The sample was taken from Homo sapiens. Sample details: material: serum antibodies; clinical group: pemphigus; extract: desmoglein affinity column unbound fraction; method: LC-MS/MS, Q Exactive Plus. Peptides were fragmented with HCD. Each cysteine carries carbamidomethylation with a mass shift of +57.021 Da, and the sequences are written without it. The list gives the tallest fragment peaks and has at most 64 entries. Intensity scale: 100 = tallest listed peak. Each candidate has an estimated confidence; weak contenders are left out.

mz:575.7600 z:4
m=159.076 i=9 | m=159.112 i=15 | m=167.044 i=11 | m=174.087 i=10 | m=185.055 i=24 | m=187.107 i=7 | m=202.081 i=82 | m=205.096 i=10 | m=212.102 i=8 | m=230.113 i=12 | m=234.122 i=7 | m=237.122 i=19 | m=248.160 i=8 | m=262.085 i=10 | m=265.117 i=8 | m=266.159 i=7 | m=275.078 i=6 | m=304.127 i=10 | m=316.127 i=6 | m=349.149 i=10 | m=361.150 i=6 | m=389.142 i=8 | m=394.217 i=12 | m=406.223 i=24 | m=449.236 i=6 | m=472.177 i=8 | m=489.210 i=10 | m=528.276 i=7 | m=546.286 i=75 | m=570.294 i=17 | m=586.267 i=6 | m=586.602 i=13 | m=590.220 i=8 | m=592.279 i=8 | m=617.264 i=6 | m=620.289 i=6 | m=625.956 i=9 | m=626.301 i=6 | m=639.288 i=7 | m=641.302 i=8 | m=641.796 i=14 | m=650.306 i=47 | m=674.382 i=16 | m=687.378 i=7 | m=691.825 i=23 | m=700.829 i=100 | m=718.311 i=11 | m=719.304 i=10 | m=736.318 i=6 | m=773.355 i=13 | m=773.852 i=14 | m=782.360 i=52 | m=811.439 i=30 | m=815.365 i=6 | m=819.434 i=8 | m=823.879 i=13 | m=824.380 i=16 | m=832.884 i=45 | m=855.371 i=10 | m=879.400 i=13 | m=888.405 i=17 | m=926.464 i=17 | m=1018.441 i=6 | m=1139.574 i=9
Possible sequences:
1) SNFGTQTYTCNVDHKPSNTK at M+1 [fairly high]
PTMs: only the fixed ones | Formula: C96H147N29O35S | Matched intensity: 80% | Bond coverage: 14 of 19 | Neutral mass: 2299.011 Da (M+1 peak)
Marked peaks: 159.076: internal GT, 174.087: a2, 185.055: b2-NH3, 202.081: b2, 205.096: internal FG, 212.102: internal TQ-H2O, 230.113: internal TQ, 237.122: internal TY-CO, 248.160: y2, 262.085: internal TC, 265.117: internal TY, 266.159: internal HK, 275.078: internal CN, 349.149: b3, 389.142: b4-NH3, 406.223: y7^2, 449.236: y4, 489.210: b5-H2O, 528.276: y5-H2O, 546.286: y5, 570.294: y10^2, 617.264: b6-H2O, 641.302: y11-H2O^2, 641.796: y11-NH3^2, 650.306: y11^2, 674.382: y6, 691.825: y12-H2O^2, 700.829: y12^2, 718.311: b19^3, 736.318: b7, 773.355: y13-H2O^2, 773.852: y13-NH3^2, 782.360: y13^2, 811.439: y7, 823.879: y14-H2O^2, 824.380: y14-H2O^2 iso1, 832.884: y14^2, 888.405: y15-NH3^2, 926.464: y8, 1139.574: y10